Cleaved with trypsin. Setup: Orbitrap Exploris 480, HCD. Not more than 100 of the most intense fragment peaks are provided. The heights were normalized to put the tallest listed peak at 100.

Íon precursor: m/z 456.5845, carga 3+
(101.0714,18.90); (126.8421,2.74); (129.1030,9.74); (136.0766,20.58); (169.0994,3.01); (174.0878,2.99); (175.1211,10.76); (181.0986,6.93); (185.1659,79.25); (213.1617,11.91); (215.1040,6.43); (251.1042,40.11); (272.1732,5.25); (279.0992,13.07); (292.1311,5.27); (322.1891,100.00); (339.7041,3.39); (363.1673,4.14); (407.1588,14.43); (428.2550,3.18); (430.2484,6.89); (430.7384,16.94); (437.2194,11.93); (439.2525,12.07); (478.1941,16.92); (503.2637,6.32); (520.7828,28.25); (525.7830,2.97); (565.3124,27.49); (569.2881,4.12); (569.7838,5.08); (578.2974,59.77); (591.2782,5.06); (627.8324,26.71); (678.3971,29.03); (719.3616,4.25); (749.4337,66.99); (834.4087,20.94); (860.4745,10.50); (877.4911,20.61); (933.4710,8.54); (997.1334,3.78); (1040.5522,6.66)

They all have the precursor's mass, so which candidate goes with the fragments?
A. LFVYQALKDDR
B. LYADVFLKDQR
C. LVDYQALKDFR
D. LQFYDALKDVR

Candidate C: LVDYQALKDFR. Matched b and y ions stand at 2 for A, 2 for B, 14 for C and 2 for D.

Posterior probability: 99%
Assignments: 101.0714 Q immonium | 136.0766 Y immonium | 175.1211 y1 | 185.1659 a2 | 213.1617 b2 | 215.1040 int(VD) | 251.1042 int(DY-CO) | 279.0992 int(DY) | 292.1311 int(YQ) | 322.1891 y2 | 339.7041 y5²⁺ | 363.1673 int(YQA) | 407.1588 int(DYQ) | 428.2550 int(ALKD) | 430.2484 y7-H2O²⁺ | 430.7384 y7-NH3²⁺ | 437.2194 y3 | 439.2525 y7²⁺ | 478.1941 int(DYQA) | 520.7828 y8²⁺ | 565.3124 y4 | 569.2881 y9-H2O²⁺ | 569.7838 y9-NH3²⁺ | 578.2974 y9²⁺ | 627.8324 y10²⁺ | 678.3971 y5 | 749.4337 y6 | 860.4745 y7-NH3 | 877.4911 y7 | 1040.5522 y8